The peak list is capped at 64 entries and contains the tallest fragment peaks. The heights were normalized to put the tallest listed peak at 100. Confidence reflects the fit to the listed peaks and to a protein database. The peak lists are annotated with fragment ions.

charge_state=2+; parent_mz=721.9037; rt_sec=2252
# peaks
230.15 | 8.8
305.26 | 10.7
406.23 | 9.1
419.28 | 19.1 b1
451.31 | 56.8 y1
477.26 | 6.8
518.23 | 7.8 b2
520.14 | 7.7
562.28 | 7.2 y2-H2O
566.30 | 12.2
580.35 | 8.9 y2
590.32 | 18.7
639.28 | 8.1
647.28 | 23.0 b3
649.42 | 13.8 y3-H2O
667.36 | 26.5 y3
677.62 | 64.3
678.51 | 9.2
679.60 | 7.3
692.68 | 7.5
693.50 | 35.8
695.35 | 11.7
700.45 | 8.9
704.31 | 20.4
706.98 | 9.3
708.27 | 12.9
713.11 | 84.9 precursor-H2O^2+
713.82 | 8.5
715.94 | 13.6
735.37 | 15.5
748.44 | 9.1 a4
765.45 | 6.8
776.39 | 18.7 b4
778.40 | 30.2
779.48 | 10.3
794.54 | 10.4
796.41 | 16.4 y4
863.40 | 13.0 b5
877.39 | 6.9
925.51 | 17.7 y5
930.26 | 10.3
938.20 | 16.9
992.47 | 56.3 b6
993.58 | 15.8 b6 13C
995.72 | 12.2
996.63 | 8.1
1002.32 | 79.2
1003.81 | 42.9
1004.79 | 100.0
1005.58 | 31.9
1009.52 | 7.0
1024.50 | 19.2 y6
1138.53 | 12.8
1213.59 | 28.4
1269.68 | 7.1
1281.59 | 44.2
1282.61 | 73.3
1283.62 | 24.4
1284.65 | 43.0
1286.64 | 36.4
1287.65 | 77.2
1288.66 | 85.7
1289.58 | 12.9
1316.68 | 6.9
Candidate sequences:
1. (+304.21)-NVEESEK(+304.21) (0.99)
Modifications: a TMTpro tag on the N-terminus and a TMTpro tag on K7; Molecular formula: C49[13C]14H105N11[15N]4O22; Calculated monoisotopic mass: 1441.7910 Da; Intensity explained: 27%; Bond coverage: 6 of 6; Taxon: Homo sapiens

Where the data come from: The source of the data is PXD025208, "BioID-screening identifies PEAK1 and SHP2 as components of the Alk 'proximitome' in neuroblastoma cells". The sample originates from Homo sapiens. Streptavidin pull-down of biotinylated proteins, on-bead LysC/trypsin digestion, TMTpro 16-plex labelling, high-pH reversed-phase fractionation into 5 fractions; nanoLC C18 on Orbitrap Fusion Lumos, SPS-MS3 reporter quantitation. The sample: strain: neuroblastoma cell line expressing inducible ALK-BirA*; material: cells; extract: streptavidin pull-down of biotinylated proteins. Peptides were generated by digestion with trypsin. Peptides were fragmented with CID and the spectra were recorded on Orbitrap Fusion Lumos. Fragment tolerance: 0.5 m/z.